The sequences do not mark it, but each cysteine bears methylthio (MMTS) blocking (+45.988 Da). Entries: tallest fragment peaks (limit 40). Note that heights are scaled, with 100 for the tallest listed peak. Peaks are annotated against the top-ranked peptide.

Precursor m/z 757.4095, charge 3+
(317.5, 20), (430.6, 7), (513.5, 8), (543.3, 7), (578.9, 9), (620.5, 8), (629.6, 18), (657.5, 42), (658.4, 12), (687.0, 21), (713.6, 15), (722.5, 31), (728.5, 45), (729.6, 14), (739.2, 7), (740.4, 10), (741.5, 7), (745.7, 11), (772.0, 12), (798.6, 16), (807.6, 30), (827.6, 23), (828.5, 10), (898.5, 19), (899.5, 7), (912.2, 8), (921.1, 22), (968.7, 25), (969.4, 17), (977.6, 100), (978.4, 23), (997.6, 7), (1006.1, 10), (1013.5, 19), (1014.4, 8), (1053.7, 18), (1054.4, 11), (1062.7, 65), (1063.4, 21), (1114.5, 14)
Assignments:
543.3 y5
657.5 y6
728.5 y7
827.6 y8
898.5 y9
1013.5 y10
1114.5 y11
578.9 b12++
629.6 b13++
687.0 b14++
722.5 b15++
772.0 b16++
807.6 b17++
921.1 b19++
977.6 b20++
1006.1 b21++
1062.7 b22++
513.5 b11-H2O++
620.5 b13-H2O++
713.6 b15-H2O++
798.6 b17-H2O++
912.2 b19-H2O++
968.7 b20-H2O++
1053.7 b22-H2O++
658.4 y6 iso1
729.6 y7 iso1
828.5 y8 iso1
899.5 y9 iso1
1014.4 y10 iso1
Peptide call: GRGASDGNQISLTDAVANILGIK - 99%
Modified residues: none | Formula: C95H164N30O34 | Monoisotopic mass: 2269.2026 Da | Precursor mass error: +1.8 ppm | Backbone bonds with an ion: 11 of 22 | Stretches of unproven order: G1-L12

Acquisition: The sample analysed here came from Bemisia tabaci. The proteins were cleaved with trypsin. Spectra were acquired on LTQ Orbitrap Velos. Fragments were measured at unit resolution, so match them within 0.5 m/z.